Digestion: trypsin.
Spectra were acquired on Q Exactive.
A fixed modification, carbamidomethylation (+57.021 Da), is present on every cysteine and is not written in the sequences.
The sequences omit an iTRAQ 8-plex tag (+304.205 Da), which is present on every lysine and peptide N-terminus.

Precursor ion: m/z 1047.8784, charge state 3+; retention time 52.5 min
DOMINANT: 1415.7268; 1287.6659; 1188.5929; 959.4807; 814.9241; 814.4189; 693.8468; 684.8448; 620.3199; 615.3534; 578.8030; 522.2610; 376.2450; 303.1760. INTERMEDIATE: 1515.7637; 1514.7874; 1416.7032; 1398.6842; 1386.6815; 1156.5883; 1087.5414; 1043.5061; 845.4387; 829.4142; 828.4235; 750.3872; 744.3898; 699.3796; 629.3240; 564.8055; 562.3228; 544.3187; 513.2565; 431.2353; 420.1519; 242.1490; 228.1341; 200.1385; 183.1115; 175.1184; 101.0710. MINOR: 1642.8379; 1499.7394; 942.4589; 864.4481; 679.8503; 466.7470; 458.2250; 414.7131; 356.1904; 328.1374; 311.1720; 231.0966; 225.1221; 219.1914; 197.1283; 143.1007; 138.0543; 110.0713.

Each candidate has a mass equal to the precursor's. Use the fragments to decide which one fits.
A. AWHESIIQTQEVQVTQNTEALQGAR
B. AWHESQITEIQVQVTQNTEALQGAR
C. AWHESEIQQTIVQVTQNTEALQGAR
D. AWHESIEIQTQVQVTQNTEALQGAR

(B)
b and y ions with a match: 19 for A, 28 for B, 19 for C and 21 for D.

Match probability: 99%
Ion assignments: 101.07 [imm(Q)], 110.07 [imm(H)], 175.12 [y1], 200.14 [internal-QV-CO], 228.13 [internal-QV], 231.10 [internal-TE], 242.15 [internal-QI], 303.18 [y3], 356.19 [internal-QVQ], 376.25 [b1], 414.71 [b4^2], 431.24 [y4], 458.23 [b5^2], 513.26 [b6-H2O^2], 522.26 [b6^2], 544.32 [y5], 562.32 [b2], 578.80 [b7^2], 615.35 [y6], 620.32 [b8-H2O^2], 629.32 [b8^2], 684.84 [b9-H2O^2], 693.85 [b9^2], 699.38 [b3], 744.39 [y7], 750.39 [b10^2], 814.42 [b11^2], 814.92 [b11^2 M+1], 828.42 [b4], 845.44 [y8], 942.46 [y9-NH3], 959.48 [y9], 1043.51 [b6], 1087.54 [y10], 1156.59 [b7], 1188.59 [y11], 1287.67 [y12], 1386.68 [b9], 1398.68 [y13-NH3], 1415.73 [y13], 1499.74 [b10], 1514.79 [y14], 1642.84 [y15]